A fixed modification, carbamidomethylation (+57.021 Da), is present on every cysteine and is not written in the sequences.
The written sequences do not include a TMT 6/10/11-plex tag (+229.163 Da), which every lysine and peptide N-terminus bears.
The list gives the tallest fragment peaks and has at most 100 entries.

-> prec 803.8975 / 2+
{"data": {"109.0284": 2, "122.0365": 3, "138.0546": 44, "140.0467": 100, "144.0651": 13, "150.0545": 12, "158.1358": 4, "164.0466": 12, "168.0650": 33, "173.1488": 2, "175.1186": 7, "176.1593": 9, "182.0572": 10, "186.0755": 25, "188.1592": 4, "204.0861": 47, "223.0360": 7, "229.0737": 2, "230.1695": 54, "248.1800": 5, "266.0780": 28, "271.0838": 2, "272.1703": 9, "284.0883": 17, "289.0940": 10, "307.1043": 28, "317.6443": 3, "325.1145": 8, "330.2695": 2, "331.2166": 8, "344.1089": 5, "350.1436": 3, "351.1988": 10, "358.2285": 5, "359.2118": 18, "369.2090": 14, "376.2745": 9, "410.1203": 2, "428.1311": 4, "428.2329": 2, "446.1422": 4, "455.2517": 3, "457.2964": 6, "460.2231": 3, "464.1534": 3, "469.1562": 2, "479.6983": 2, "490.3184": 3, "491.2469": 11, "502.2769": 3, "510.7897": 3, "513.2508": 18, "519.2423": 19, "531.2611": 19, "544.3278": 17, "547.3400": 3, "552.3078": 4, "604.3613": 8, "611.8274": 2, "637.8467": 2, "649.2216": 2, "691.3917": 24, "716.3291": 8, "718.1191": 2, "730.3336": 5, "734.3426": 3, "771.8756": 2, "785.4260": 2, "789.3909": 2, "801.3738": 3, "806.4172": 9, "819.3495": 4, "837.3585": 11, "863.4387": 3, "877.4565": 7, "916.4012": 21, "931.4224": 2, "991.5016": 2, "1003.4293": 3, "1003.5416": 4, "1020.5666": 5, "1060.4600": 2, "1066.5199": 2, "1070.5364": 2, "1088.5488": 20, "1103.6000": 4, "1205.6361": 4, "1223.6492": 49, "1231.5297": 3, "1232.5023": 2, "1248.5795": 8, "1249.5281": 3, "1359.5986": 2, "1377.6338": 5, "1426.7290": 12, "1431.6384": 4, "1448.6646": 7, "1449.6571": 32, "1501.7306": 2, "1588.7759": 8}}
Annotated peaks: y1 376.2745; y2 490.3184; y3 547.3400; y4 604.3613; y5 691.3917; y6 806.4172; y7 877.4565; y8 991.5016; y9 1088.5488; y10 1248.5795; b1 359.2118; b2 519.2423; b4 730.3336; b5 801.3738; b6 916.4012; b7 1003.4293; b8 1060.4600; b10 1231.5297; y6-NH3 789.3909; y9-H2O 1070.5364; a1 331.2166; a2 491.2469; whole tag 230.1695
Interpretation: ECPNADSGGNK
Match probability: 99%
Modifications: only the fixed ones; Error: -1.1 ppm; Matched intensity: 24%; Backbone bonds with an ion: 10 of 10; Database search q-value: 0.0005; From protein: RNA helicase (NEMVEDRAFT_v1g782, A7T8H9); Position in protein: 72-82; Taxon: Nematostella vectensis; Neutral mass: 1605.780 Da; Residues the ladder does not order: none

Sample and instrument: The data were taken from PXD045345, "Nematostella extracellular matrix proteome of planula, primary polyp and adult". Species: Nematostella vectensis. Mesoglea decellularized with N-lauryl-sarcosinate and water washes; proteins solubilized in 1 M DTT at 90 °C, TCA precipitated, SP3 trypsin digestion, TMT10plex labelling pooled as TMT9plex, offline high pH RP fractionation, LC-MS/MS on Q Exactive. Conditions of this sample: material: decellularized mesoglea (extracellular matrix). Protease used: trypsin. These spectra were measured on Q Exactive.